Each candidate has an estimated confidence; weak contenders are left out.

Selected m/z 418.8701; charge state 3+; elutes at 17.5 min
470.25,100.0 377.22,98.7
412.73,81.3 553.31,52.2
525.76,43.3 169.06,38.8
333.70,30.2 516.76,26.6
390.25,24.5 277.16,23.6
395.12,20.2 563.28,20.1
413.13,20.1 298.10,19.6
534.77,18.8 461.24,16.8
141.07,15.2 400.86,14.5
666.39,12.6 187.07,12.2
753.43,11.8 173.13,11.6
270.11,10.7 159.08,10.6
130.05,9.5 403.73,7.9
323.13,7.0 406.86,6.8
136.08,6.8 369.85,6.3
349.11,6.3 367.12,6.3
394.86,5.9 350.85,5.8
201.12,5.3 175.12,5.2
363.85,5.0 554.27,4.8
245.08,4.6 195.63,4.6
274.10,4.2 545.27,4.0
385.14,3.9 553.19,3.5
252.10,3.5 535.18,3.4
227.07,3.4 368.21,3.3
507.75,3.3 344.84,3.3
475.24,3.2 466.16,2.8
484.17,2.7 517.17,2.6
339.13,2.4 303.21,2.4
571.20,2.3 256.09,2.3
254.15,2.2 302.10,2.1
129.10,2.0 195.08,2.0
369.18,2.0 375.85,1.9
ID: EGEDASLYSKR, near certain
Calculated monoisotopic mass: 1253.5888 Da | Error: -0.3 ppm | Share of listed intensity explained: 79% | Residues whose order the peaks leave open: none
Ion assignments: {"470.25": "y_8++", "377.22": "y_6++", "412.73": "y_7++", "553.31": "y_4", "525.76": "y_9-H2O++", "169.06": "b_2-H2O", "333.70": "y_5++", "390.25": "y_3", "277.16": "y_4++", "563.28": "y_10++", "413.13": "b_4-H2O", "298.10": "b_3-H2O", "534.77": "y_9++", "461.24": "y_8-H2O++", "666.39": "y_5", "187.07": "b_2", "753.43": "y_6", "173.13": "int(SL-CO)", "159.08": "a_2", "403.73": "y_7-H2O++", "136.08": "Y immonium", "201.12": "int(SL)", "175.12": "y_1", "554.27": "y_10-H2O++", "245.08": "int(ED)", "195.63": "y_3++", "274.10": "int(DAS)", "227.07": "int(ED-H2O)", "368.21": "y_6-H2O++", "484.17": "b_5-H2O", "303.21": "y_2", "571.20": "b_6-H2O", "256.09": "int(DAS-H2O)", "302.10": "int(GED)", "375.85": "y_10+++"}

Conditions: The sample: run type: standard. Fragmentation technique: HCD. The peptides are synthetic standards.